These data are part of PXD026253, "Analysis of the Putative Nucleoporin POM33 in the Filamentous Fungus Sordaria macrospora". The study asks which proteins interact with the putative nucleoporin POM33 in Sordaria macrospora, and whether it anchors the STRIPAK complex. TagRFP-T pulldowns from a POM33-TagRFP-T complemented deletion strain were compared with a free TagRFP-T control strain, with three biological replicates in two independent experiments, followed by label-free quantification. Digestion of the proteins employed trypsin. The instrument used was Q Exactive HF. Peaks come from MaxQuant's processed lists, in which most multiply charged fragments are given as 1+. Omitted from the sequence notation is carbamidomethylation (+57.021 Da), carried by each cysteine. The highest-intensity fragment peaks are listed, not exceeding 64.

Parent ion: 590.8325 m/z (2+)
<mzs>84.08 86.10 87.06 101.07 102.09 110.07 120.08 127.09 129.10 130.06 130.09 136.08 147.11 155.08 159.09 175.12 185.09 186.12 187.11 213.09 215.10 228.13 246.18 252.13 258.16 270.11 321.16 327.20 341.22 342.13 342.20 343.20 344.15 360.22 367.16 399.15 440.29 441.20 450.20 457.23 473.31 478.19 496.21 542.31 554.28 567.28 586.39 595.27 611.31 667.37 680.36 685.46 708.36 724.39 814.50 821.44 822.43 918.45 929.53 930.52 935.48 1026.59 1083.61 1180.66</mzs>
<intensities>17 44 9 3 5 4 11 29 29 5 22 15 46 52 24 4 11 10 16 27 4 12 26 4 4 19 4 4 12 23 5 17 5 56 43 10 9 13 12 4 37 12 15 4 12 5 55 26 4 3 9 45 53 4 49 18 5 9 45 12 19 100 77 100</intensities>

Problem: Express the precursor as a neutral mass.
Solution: A neutral mass of 1179.650 Da follows from (m/z − 1.00728) × 2.

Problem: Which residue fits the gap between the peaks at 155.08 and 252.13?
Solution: The step is 97.05; proline (P) has residue mass 97.05 and matches it.

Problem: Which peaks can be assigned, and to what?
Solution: 1180.66 -> prec; 1026.59 -> y9; 1083.61 -> y10; 360.22 -> y3; 586.39 -> y5; 708.36 -> b7; 155.08 -> b2; 814.50 -> y7; 147.11 -> y1; 929.53 -> y8; 685.46 -> y6; 86.10 -> imm. L/I; 367.16 -> b4; 473.31 -> y4; 127.09 -> a2; 129.10 -> y1-H2O; 213.09 -> int(PD); 595.27 -> b6; 246.18 -> y2; 342.13 -> int(PDE); 130.09 -> y1-NH3; 270.11 -> int(GPD); 935.48 -> b9; 821.44 -> b8; 84.08 -> imm. K-NH3; 343.20 -> y3-NH3; 496.21 -> b5; 441.20 -> int(PDEV); 341.22 -> int(LIN); 478.19 -> b5-H2O; 554.28 -> int(PDEVL); 228.13 -> int(IN); 185.09 -> int(PD-CO); 399.15 -> int(GPDE); 680.36 -> a7; 87.06 -> imm. N; 440.29 -> int(VLIN); 567.28 -> a6; 344.15 -> int(DEV); 342.20 -> int(EVL); 457.23 -> int(DEVL); 542.31 -> y10^2; 252.13 -> b3; 327.20 -> int(INV); 667.37 -> int(PDEVLI)

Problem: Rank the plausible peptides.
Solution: PGPDEVLINVK (very strong, 99%)